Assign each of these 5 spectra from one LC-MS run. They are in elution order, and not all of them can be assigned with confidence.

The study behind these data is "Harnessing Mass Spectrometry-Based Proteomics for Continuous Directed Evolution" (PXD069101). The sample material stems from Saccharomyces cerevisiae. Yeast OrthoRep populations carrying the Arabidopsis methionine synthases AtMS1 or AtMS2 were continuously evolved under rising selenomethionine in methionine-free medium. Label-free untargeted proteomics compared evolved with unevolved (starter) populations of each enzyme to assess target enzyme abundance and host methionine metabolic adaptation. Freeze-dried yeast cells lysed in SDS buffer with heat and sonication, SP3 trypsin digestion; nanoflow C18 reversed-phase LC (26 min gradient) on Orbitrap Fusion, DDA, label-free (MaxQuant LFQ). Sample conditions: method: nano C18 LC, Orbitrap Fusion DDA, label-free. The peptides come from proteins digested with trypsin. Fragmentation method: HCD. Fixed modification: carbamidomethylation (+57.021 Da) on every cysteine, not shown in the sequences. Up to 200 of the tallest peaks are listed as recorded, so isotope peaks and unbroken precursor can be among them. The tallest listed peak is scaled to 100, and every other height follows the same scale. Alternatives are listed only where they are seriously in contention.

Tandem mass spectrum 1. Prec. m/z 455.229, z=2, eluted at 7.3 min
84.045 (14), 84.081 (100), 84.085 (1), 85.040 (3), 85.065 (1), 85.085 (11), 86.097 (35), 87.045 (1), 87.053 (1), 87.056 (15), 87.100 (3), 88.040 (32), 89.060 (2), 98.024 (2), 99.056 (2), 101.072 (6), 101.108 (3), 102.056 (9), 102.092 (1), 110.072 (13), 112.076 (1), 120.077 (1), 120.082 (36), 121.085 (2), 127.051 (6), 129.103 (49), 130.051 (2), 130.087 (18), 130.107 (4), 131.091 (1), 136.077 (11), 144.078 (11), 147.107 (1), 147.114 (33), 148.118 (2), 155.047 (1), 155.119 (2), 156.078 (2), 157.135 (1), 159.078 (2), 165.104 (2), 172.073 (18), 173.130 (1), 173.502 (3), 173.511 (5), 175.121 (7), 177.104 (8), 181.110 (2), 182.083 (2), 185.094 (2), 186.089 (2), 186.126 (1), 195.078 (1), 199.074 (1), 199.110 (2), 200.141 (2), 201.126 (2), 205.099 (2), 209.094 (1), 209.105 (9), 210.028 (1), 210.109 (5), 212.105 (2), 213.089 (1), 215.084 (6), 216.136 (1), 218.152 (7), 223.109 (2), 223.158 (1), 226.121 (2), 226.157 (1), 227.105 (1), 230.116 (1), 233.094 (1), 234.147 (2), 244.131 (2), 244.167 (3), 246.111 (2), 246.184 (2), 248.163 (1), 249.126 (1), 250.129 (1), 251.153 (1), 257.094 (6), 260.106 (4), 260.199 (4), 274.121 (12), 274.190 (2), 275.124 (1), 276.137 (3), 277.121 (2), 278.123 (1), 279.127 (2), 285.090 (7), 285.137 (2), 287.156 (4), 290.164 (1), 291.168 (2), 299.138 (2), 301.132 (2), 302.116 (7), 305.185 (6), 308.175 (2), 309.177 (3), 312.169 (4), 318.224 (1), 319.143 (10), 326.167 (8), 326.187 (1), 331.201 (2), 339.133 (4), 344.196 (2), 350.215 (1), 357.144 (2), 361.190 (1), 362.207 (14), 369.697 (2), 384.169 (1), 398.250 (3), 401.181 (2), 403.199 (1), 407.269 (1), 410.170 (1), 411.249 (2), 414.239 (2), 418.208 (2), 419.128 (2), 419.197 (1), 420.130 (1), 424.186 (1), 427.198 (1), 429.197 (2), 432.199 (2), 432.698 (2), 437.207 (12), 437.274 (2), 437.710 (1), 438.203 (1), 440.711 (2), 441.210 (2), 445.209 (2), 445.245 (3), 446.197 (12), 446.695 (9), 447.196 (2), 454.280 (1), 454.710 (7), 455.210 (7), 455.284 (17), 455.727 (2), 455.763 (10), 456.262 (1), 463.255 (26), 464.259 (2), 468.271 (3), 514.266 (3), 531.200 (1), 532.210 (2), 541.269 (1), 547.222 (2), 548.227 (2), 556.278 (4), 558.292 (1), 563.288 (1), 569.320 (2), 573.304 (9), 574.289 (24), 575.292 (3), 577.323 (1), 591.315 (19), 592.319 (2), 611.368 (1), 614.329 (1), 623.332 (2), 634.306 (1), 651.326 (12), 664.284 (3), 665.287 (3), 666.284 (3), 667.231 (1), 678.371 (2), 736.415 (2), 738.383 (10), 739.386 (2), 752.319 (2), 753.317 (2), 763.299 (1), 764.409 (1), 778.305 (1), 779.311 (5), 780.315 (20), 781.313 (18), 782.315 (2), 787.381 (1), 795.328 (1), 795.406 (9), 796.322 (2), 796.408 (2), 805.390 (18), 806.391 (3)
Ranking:
  NGFQTGSAK: very high
Modifications: none
Observed mass: 908.443 Da
Residues the ladder does not order: none
Peak identities:
- imm K-NH3, 84.08
- y_1-H2O, 129.10
- imm F, 120.08
- y_1, 147.11
- y_5, 463.26
- y_6-NH3, 574.29
- y_6, 591.32
- b_2, 172.07
- y_1-NH3, 130.09
- a_1, 87.06
- y_4, 362.21
- imm Q-NH3, 84.05
- a_2, 144.08
- y_7, 738.38
- b_3, 319.14
- y_8, 795.41
- y_6-H2O, 573.30
- b_3-NH3, 302.12
- y_2, 218.15
- y_3, 305.19
- imm Q, 101.07
- y_1-H2O 13C, 130.11
- y_6-H2O++, 287.16
- y_6-NH3 13C, 575.29
- imm K, 101.11
- y_5-H2O, 445.25
- y_8 13C, 796.41
- y_4-H2O, 344.20
- b_4-H2O, 429.20
- y_2-H2O, 200.14
- b_3-H2O, 301.13
- y_5 13C, 464.26
- y_1 13C, 148.12
- y_6 13C, 592.32
- y_7 13C, 739.39
- y_7++, 369.70
- int TGS, 246.11
- y_2-NH3, 201.13
- imm F 13C, 121.09
- y_1-NH3 13C, 131.09
- b_2-NH3, 155.05

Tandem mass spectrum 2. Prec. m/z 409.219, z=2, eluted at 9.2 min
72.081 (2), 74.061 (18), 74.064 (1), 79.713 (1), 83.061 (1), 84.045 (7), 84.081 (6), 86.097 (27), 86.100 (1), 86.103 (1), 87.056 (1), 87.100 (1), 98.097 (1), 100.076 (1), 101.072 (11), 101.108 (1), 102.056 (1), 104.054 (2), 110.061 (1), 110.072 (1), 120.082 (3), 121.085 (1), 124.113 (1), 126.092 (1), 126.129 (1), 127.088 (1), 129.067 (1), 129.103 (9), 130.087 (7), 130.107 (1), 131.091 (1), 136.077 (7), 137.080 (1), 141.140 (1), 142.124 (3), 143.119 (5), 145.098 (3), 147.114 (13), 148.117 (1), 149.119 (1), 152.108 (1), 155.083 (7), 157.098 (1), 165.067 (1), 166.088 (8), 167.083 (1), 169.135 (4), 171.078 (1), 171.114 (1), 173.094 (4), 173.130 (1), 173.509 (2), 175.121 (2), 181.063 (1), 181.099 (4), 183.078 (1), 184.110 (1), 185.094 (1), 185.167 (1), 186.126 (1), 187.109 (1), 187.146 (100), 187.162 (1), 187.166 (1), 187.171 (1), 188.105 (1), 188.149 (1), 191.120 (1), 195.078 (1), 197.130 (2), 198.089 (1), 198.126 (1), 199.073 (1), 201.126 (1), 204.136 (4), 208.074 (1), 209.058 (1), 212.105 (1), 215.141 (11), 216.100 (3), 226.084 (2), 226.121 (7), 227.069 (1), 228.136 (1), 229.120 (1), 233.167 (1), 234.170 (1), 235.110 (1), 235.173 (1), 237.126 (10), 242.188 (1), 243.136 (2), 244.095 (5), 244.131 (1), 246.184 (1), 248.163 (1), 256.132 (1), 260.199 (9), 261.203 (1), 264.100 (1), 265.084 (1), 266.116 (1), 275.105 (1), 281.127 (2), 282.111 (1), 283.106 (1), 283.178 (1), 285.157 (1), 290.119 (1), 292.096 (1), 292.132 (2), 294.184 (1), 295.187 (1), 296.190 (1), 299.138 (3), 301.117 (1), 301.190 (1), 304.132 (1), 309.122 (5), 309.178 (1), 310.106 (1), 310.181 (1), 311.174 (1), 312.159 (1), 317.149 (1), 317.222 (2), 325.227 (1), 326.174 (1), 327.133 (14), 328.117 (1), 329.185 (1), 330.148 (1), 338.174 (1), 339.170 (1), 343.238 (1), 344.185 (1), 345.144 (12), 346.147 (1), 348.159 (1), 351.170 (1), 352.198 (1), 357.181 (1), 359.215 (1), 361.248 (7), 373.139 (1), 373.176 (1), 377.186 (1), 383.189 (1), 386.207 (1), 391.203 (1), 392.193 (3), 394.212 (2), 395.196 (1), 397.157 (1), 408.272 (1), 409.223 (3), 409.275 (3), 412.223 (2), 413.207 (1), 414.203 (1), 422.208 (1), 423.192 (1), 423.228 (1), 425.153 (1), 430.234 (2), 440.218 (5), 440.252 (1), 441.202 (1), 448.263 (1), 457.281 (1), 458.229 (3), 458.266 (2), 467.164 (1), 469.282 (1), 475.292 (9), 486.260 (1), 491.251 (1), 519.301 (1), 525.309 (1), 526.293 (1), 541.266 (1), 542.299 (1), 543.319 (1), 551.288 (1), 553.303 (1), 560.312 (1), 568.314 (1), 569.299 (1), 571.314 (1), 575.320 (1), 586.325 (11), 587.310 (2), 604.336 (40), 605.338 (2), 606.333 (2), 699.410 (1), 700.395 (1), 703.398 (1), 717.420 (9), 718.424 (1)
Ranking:
  NPSAMLGK: high
Modifications: none
Observed mass: 816.423 Da
Residues the ladder does not order: none
Peak identities:
- imm L/I, 86.10
- y_1, 147.11
- y_1-H2O, 129.10
- y_1-NH3, 130.09
- imm K-NH3, 84.08
- y_2, 204.14
- b_3, 299.14
- imm M, 104.05
- y_3, 317.22
- b_3-H2O, 281.13
- y_6, 606.33
- y_1 13C, 148.12
- a_1, 87.06
- y_7++, 352.20
- y_4, 448.26
- y_2-H2O, 186.13
- y_5, 519.30
- b_3-NH3, 282.11
- b_2-NH3, 195.08
- y_1-H2O 13C, 130.11
- imm K, 101.11
- y_2-NH3, 187.11
- b_2, 212.11
- y_1 13C2, 149.12
- a_2, 184.11
- y_1-NH3 13C, 131.09

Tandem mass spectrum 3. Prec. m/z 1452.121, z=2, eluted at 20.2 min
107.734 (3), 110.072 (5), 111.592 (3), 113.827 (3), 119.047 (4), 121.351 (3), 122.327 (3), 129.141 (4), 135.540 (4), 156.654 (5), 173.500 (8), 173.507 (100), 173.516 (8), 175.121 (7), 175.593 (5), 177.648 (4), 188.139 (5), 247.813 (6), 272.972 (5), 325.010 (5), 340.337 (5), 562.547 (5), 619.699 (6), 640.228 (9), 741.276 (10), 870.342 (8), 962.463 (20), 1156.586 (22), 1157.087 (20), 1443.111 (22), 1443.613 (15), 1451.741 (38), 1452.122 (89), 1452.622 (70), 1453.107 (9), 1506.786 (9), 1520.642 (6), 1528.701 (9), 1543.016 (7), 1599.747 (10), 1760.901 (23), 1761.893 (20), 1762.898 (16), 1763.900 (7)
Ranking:
  [+42.0106]-SDEEHTFETADAGSSATYPMQCSALR: low
Observed mass: 2902.227 Da
Peak identities:
- p++, 1452.12
- p++ 13C, 1452.62
- p-H2O++, 1443.11
- y_8, 962.46
- p-H2O++ 13C, 1443.61
- b_6, 741.28
- y_15, 1599.75
- y_14, 1528.70
- b_5, 640.23
- b_7-H2O, 870.34
- y_1, 175.12
- imm H, 110.07

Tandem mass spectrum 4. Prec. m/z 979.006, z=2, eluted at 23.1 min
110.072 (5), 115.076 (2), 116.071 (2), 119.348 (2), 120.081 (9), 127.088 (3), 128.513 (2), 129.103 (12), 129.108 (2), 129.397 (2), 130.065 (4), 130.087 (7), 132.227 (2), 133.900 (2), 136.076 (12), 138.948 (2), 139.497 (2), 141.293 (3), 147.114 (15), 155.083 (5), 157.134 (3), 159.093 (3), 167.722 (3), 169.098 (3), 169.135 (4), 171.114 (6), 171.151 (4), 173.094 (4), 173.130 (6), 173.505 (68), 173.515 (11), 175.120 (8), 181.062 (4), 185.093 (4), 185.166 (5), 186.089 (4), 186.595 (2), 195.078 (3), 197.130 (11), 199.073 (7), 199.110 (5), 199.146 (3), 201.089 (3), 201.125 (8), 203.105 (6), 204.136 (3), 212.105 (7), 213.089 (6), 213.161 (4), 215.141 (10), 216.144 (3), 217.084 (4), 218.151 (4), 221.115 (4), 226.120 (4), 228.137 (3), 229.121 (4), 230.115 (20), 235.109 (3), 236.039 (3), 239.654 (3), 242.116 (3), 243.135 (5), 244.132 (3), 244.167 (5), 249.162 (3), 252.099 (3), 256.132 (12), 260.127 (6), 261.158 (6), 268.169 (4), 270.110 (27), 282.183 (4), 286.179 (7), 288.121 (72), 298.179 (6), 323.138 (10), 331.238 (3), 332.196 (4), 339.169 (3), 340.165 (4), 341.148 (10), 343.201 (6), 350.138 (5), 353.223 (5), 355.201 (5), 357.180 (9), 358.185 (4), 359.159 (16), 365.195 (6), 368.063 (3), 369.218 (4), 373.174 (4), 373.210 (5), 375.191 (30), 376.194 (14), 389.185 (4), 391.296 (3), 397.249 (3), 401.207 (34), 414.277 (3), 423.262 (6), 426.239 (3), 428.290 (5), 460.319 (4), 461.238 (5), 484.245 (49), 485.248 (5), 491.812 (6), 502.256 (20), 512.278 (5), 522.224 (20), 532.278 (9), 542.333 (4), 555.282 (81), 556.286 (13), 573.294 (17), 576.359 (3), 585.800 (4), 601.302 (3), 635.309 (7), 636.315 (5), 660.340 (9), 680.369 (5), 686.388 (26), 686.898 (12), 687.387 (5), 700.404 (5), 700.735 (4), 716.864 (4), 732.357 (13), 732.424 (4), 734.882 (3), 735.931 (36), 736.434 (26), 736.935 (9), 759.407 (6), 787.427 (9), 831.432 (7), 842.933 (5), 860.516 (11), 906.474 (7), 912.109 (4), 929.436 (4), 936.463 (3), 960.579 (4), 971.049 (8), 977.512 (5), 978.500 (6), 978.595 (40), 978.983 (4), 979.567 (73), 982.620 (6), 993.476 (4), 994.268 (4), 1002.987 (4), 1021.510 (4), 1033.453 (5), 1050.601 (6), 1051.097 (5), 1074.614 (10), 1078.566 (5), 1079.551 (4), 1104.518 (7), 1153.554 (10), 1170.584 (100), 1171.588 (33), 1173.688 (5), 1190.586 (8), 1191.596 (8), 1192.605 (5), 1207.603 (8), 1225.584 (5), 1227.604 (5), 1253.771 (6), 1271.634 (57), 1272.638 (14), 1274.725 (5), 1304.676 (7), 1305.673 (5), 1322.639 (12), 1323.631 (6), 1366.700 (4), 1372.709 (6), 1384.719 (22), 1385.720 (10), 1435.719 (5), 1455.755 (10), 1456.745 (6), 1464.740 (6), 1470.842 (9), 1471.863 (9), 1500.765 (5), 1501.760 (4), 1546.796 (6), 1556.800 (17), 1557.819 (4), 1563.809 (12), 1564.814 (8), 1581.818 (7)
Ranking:
  [+42.0106]-SSAITALTPNQVNDELNK: very high
Modifications: acetylation on the N-terminus
Observed mass: 1955.997 Da
Residues the ladder does not order: S1-S2, P9-Q11, N13-L16
Peak identities:
- y_10, 1170.58
- b_6-H2O, 555.28
- b_3, 288.12
- y_11, 1271.63
- b_5-H2O, 484.25
- b_4, 401.21
- y_10 13C, 1171.59
- b_3-H2O, 270.11
- y_12, 1384.72
- b_5, 502.26
- b_6, 573.29
- y_14, 1556.80
- y_1, 147.11
- y_11 13C, 1272.64
- b_6-H2O 13C, 556.29
- y_6, 732.36
- y_1-H2O, 129.10
- int IT-H2O, 197.13
- int IT, 215.14
- y_12 13C, 1385.72
- y_13, 1455.76
- y_10-NH3, 1153.55
- int ELN, 357.18
- b_8, 787.43
- b_2-H2O, 199.07
- y_1-NH3, 130.09
- int AIT, 286.18
- y_7, 831.43
- int PN, 212.11
- y_2, 261.16
- int TP-CO, 171.11
- a_3, 260.13
- int TA-H2O, 155.08
- a_4, 373.21
- int TP, 199.11
- b_5-H2O 13C, 485.25
- int EL, 243.14
- y_12-H2O, 1366.70
- b_2, 217.08
- y_10++, 585.80
- int ELN 13C, 358.19
- int AIT-H2O, 268.17
- int PNQ, 340.17
- int TA, 173.09
- int ELN-H2O, 339.17
- y_2-NH3, 244.13
- int IT 13C, 216.14
- int LTPN, 426.24
- int QV, 228.14

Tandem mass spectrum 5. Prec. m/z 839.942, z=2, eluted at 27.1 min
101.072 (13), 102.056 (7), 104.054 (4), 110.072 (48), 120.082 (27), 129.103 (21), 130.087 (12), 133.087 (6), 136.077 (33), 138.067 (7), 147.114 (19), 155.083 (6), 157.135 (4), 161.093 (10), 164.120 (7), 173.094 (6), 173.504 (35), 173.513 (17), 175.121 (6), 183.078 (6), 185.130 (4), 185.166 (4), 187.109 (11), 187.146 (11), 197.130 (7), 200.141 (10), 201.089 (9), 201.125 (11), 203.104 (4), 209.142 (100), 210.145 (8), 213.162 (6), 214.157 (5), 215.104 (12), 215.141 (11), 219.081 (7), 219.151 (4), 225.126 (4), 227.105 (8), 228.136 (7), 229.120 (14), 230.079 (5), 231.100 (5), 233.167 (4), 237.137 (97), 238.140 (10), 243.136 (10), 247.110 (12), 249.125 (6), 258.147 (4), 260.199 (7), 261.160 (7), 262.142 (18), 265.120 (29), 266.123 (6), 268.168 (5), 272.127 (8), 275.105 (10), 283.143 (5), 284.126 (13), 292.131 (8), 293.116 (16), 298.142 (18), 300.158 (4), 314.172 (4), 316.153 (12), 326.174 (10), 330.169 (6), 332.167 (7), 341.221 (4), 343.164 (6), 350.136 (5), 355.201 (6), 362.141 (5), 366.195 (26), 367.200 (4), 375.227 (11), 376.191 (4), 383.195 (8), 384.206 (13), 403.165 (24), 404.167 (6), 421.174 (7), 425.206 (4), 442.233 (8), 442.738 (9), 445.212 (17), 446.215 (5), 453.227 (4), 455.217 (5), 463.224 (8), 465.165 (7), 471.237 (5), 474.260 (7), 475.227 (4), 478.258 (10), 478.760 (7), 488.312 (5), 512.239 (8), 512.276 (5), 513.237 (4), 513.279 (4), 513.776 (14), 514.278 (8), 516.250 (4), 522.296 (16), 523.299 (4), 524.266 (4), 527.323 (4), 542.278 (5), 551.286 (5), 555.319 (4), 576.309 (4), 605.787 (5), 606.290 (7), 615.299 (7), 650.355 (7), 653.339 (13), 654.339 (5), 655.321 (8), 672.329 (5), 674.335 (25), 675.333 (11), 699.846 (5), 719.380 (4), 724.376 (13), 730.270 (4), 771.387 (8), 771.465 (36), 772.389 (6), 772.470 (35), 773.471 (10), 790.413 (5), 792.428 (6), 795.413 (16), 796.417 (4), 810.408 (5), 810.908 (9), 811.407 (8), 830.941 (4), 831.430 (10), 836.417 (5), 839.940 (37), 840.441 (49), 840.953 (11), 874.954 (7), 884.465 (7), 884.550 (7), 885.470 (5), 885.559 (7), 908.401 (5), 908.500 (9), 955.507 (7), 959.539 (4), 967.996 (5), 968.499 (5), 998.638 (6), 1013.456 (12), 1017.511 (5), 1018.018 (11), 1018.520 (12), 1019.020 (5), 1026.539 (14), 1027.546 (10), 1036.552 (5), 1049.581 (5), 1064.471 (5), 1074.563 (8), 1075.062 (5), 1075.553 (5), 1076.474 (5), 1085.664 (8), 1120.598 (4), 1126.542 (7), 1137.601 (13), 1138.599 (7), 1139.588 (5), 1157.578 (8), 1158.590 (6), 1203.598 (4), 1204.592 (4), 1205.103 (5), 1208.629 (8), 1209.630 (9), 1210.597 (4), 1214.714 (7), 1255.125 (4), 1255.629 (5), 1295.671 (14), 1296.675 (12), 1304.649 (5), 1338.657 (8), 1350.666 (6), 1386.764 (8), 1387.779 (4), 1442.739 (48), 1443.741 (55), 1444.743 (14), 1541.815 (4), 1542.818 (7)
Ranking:
  HVFSATQLAAMFIDK: very high
Modifications: none
Observed mass: 1677.869 Da
Residues the ladder does not order: none
Peak identities:
- a_2, 209.14
- b_2, 237.14
- y_13 13C, 1443.74
- p++ 13C, 840.44
- y_13, 1442.74
- imm H, 110.07
- p++, 839.94
- imm F, 120.08
- b_3-H2O, 366.20
- y_1-H2O, 129.10
- y_1, 147.11
- y_2, 262.14
- y_4, 522.30
- y_7, 795.41
- b_10, 1026.54
- b_10++, 513.78
- y_12, 1295.67
- y_13 13C2, 1444.74
- int ID, 229.12
- y_5, 653.34
- y_6, 724.38
- imm Q, 101.07
- b_3, 384.21
- y_10, 1137.60
- y_1-NH3, 130.09
- y_12 13C, 1296.68
- y_3, 375.23
- int ID-CO, 201.13
- b_9++, 478.26
- p-NH3++, 831.43
- b_10 13C, 1027.55
- b_2 13C, 238.14
- b_8++, 442.74
- y_8, 908.50
- b_11, 1157.58
- b_7, 771.39
- a_2 13C, 210.15
- a_5, 514.28
- b_9, 955.51
- int FI, 261.16
- b_9++ 13C, 478.76
- y_10 13C, 1138.60
- b_8, 884.47
- y_14 13C, 1542.82
- int AT-H2O, 155.08
- int AT, 173.09
- b_7 13C, 772.39
- b_11 13C, 1158.59
- y_9, 1036.55
- b_4, 471.24
- y_5 13C, 654.34
- b_5, 542.28
- b_12, 1304.65
- b_8 13C, 885.47
- int LA-CO, 157.14
- int LA, 185.13
- b_4-H2O, 453.23
- y_4 13C, 523.30
- y_7 13C, 796.42
- b_5-H2O, 524.27
- imm M, 104.05
- b_3-H2O 13C, 367.20
- y_14, 1541.82
- p-H2O++, 830.94
- int FI-CO, 233.17
- int FID, 376.19
Further peaks fit a co-eluting peptide: YEGDESLIPSVLDLK, charge 2, m/z 839.44; its peaks: y_2 260.20, b_2 293.12, b_3 350.14, b_4 465.17, y_4 488.31, y_7 771.47, y_8 884.55